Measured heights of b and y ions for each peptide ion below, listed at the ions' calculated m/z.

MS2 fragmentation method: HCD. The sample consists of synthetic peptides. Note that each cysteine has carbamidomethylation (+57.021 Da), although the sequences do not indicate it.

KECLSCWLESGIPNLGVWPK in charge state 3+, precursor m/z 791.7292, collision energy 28
147.113, 62 y1
244.166, 112 y2
258.145, 20 b2
430.245, 107 y3
455.761, 440 y8^2
482.704, 46 b7^2
512.303, 25 y9^2
539.246, 19 b8^2
586.335, 72 y5
603.768, 61 b9^2
618.292, 33 b5
675.794, 56 b11^2
699.419, 47 y6
732.336, 23 b12^2
778.322, 84 b6
813.462, 54 y7
910.515, 999 y8
964.402, 123 b7
1077.486, 92 b8
1080.620, 80 y10
1167.652, 77 y11
1206.528, 39 b9
1296.695, 62 y12
1350.582, 184 b11
1463.666, 82 b12

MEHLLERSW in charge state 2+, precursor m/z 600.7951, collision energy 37
205.097, 140 y1
261.090, 51 b2
292.129, 78 y2
398.149, 465 b3
448.230, 160 y3
455.234, 27 b7^2
470.754, 323 y7^2
511.233, 76 b4
577.273, 204 y4
690.357, 999 y5
803.441, 979 y6
940.500, 328 y7
1069.542, 61 y8

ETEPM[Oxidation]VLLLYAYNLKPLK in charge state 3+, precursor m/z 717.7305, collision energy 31
147.113, 258 y1
231.098, 240 b2
260.197, 79 y2
356.739, 51 y6^2
357.250, 903 y3
360.140, 64 b3
438.271, 144 y7^2
473.790, 211 y8^2
485.345, 238 y4
555.321, 299 y9^2
611.863, 218 y10^2
668.405, 311 y11^2
703.297, 40 b6
712.472, 361 y6
724.947, 342 y12^2
774.482, 228 y13^2
816.381, 61 b7
847.999, 131 y14^2
875.535, 499 y7
896.526, 999 y15^2
946.572, 572 y8
961.047, 52 y16^2
1042.549, 41 b9
1109.635, 647 y9
1222.719, 352 y10
1335.803, 236 y11
1448.888, 96 y12
1547.956, 87 y13

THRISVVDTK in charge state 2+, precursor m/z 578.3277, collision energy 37
147.113, 793 y1
248.160, 766 y2
395.215, 164 b3
454.751, 130 b8^2
694.399, 145 b6
793.468, 134 b7
908.495, 999 b8

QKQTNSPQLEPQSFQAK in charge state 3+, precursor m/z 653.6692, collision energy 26
147.113, 11 y1
218.150, 19 y2
257.161, 11 b2
346.208, 22 y3
354.687, 3 y6^2
385.219, 14 b3
392.701, 33 b7^2
403.214, 509 y7^2
456.730, 87 b8^2
467.735, 11 y8^2
486.267, 10 b4
493.277, 27 y4
513.272, 75 b9^2
577.794, 141 b10^2
580.309, 75 y5
600.310, 32 b5
636.833, 154 y11^2
680.349, 30 y12^2
687.342, 53 b6
708.367, 34 y6
737.370, 5 y13^2
784.395, 13 b7
805.420, 999 y7
851.923, 4 y15^2
871.429, 4 b15^2
912.453, 61 b8
915.971, 5 y16^2
934.463, 179 y8
1025.537, 28 b9
1047.547, 130 y9
1154.580, 78 b10
1175.605, 12 y10
1272.658, 9 y11

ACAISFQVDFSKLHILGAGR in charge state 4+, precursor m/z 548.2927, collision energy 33
175.119, 54 y1
232.075, 698 b2
232.140, 40 y2
237.145, 16 y5^2
303.112, 399 b3
303.178, 37 y3
360.199, 395 y4
362.217, 82 y7^2
400.240, 42 y11^3
416.196, 64 b4
418.759, 42 y8^2
438.582, 26 y12^3
471.605, 36 y13^3
473.283, 559 y5
482.806, 84 y9^2
503.228, 81 b5
514.291, 46 y14^3
526.322, 235 y10^2
563.314, 123 y15^3
586.367, 330 y6
592.325, 256 y16^3
599.856, 448 y11^2
630.019, 94 y17^3
650.297, 44 b6
653.699, 87 y18^3
657.370, 999 y12^2
706.904, 903 y13^2
723.426, 429 y7
770.933, 377 y14^2
778.355, 35 b7
836.510, 242 y8
844.468, 217 y15^2
887.984, 574 y16^2
944.526, 49 y17^2
964.605, 51 y9
1051.637, 71 y10
1198.705, 33 y11
1313.732, 58 y12

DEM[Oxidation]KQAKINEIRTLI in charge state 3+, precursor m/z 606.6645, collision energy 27
132.102, 314 y1
245.077, 430 b2
245.186, 74 y2
346.234, 29 y3
392.112, 296 b3
424.203, 343 b7^2
429.756, 77 y7^2
480.745, 761 b8^2
486.298, 291 y8^2
502.335, 257 y4
520.207, 121 b4
537.766, 171 b9^2
550.345, 321 y9^2
585.864, 384 y10^2
602.287, 286 b10^2
615.419, 712 y5
648.266, 145 b5
649.893, 703 y11^2
658.829, 43 b11^2
713.941, 725 y12^2
719.303, 342 b6
744.461, 437 y6
787.458, 447 y13^2
843.946, 224 b14^2
847.398, 225 b7
858.504, 999 y7
960.482, 42 b8
971.588, 332 y8

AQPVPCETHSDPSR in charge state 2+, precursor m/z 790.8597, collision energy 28
175.119, 15 y1
200.103, 389 b2
297.156, 138 b3
359.204, 382 y3
396.224, 118 b4
474.231, 16 y4
544.725, 19 y9^2
561.263, 30 y5
593.251, 934 y10^2
642.786, 23 y11^2
691.312, 652 y12^2
698.322, 27 y6
755.341, 7 y13^2
799.369, 35 y7
928.412, 21 y8
1088.443, 25 y9
1185.495, 999 y10
1222.516, 55 b11
1284.564, 36 y11
1381.616, 351 y12

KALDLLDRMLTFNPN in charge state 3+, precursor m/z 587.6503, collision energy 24
133.061, 18 y1
200.139, 2 b2
230.114, 634 y2
313.223, 3 b3
327.713, 2 b6^2
344.156, 27 y3
428.250, 12 b4
463.277, 6 b8^2
528.797, 12 b9^2
541.334, 4 b5
585.339, 78 b10^2
592.273, 6 y5
635.863, 85 b11^2
654.419, 4 b6
709.397, 153 b12^2
766.419, 999 b13^2
769.445, 5 b7
814.945, 5 b14^2
1169.671, 5 b10